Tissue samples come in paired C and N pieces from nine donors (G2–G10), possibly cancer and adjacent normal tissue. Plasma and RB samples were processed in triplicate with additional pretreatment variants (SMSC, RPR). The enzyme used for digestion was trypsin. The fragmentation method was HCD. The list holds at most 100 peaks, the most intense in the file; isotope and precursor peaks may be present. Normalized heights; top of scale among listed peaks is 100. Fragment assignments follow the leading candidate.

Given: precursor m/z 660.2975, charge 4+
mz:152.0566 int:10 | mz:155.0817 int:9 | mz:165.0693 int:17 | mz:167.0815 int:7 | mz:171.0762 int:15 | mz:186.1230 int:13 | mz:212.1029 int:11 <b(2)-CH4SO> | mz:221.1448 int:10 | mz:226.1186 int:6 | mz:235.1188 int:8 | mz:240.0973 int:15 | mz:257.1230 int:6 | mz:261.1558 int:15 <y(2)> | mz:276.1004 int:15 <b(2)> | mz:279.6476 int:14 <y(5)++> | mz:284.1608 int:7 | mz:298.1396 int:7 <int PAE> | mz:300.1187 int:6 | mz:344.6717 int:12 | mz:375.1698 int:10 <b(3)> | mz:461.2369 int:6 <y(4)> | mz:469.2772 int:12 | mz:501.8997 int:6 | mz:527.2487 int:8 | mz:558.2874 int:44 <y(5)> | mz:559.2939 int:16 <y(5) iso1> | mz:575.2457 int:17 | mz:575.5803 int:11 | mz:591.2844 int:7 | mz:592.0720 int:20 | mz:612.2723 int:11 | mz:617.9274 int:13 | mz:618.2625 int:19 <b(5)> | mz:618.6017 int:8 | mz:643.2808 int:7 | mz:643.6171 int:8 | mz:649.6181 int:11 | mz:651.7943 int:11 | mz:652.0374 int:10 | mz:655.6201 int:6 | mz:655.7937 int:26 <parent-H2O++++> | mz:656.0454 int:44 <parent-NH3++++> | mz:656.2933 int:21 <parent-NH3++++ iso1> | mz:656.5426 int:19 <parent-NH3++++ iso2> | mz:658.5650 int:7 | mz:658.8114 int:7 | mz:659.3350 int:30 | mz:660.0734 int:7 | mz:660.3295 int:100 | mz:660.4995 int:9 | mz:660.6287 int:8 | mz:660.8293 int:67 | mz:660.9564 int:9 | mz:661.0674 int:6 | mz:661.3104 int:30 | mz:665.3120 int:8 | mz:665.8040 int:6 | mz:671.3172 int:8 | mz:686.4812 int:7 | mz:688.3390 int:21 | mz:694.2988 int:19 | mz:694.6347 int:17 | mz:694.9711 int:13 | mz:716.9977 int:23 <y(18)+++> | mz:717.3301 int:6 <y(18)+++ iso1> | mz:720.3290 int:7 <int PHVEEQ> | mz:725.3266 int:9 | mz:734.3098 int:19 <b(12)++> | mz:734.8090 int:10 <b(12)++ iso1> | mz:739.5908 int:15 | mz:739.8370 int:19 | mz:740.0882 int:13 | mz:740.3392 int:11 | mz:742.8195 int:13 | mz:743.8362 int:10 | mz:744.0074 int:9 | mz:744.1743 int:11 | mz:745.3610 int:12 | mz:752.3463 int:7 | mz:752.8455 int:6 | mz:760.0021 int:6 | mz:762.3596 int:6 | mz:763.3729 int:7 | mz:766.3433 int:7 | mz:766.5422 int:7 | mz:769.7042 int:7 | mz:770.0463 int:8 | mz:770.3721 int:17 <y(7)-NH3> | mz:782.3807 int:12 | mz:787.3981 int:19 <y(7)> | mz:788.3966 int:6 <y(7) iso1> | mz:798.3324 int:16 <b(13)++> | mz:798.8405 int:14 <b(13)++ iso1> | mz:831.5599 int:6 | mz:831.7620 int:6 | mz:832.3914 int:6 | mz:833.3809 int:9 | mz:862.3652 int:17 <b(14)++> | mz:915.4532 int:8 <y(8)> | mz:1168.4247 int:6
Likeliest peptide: M[+15.9949]QVDQEEPHVEEQQQQTPAENK (99%)
Elemental formula: C107H168N32O44S; Calculated monoisotopic mass: 2637.1613 Da; Precursor mass error: -0.1 ppm; Intensity explained: 32%; Bond coverage: 11 of 21; Measured neutral mass: 2637.161 Da; Residues whose order the peaks leave open: M1-Q2, E6-E12, Q16-T17, A19-E20, N21-K22